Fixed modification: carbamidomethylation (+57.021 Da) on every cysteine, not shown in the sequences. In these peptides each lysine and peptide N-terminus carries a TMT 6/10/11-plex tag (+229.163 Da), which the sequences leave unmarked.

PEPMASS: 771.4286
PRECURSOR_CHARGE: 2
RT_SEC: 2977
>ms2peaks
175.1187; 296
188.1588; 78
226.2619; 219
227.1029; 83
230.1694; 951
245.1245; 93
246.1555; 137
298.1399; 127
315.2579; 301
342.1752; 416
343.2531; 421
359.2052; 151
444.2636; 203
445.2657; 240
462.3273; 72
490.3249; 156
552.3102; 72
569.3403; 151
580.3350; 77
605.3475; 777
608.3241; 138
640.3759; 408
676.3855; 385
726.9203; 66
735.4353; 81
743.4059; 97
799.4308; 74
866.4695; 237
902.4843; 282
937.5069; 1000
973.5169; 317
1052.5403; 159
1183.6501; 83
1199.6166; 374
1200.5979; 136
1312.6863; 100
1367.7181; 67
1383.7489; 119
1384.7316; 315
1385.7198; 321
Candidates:
1. LFDAPEAPLPSR (confidence 99%)
Formula: C68[13C]4H113N16[15N]O20 | Calculated monoisotopic mass: 1540.8452 Da | Cleavages seen: 8 of 11 | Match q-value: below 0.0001 | Source protein: Serine/threonine-protein kinase mTOR (MTOR, P42345) | Protein's organism: Homo sapiens | Observed mass: 1540.843 Da | Residues the ladder does not order: P5-E6, P8-L9, P10-S11
Ion assignments: {"y_1": 175.12, "PE internal": 227.10, "cleaved tag": 230.17, "y_2-NH3": 245.12, "APE internal": 298.14, "a_1": 315.26, "y_3-NH3": 342.18, "b_1": 343.25, "y_3": 359.21, "a_2": 462.33, "b_2": 490.32, "y_5-NH3": 552.31, "y_5": 569.34, "b_3": 605.35, "y_6": 640.38, "b_4": 676.39, "y_8": 866.47, "b_6": 902.48, "y_9": 937.51, "b_7": 973.52, "y_10": 1052.54, "b_9": 1183.65, "y_11": 1199.62}

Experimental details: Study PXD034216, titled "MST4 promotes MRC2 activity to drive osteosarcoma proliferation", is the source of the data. The sample is from Homo sapiens. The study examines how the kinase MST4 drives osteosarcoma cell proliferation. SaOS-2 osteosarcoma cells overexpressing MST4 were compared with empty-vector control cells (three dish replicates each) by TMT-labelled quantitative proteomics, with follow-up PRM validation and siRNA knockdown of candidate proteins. Sample conditions: strain: SaOS-2; material: osteosarcoma cells; tmt mix: MST4 overexpression and empty vector control, three replicates each. Proteolysis: trypsin. Fragmentation by HCD; spectra measured on Orbitrap Fusion.